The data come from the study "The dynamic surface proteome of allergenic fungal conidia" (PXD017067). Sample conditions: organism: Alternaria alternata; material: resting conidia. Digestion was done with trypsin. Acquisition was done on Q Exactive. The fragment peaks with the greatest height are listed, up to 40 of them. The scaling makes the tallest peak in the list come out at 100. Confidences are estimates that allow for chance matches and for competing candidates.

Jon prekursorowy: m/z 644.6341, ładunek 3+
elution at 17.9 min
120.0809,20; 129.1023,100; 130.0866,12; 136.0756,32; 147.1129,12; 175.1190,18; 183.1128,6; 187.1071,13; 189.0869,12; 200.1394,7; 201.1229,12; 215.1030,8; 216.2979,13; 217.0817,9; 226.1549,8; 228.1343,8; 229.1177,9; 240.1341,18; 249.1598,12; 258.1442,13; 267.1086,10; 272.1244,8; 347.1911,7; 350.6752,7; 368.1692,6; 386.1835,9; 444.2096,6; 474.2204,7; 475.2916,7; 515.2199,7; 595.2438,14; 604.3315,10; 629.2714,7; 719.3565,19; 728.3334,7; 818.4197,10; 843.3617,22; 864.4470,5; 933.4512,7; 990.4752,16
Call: FTHEGGVDVGDVDEKAEK (90%)
Modifications: none; Calculated monoisotopic mass: 1930.8908 Da; Matched intensity: 57%; Measured neutral mass: 1930.880 Da
Assignments: 147.11 y1; 347.19 y3; 475.29 y4; 604.33 y5; 719.36 y6; 818.42 y7; 933.45 y8; 990.48 y9; 386.18 b3; 515.22 b4; 629.27 b6; 728.33 b7; 843.36 b8; 129.10 y1-H2O; 130.09 y1-NH3; 258.14 y2-H2O; 368.17 b3-H2O; 272.12 internal GVD; 444.21 internal DEKA; 120.08 Imm-F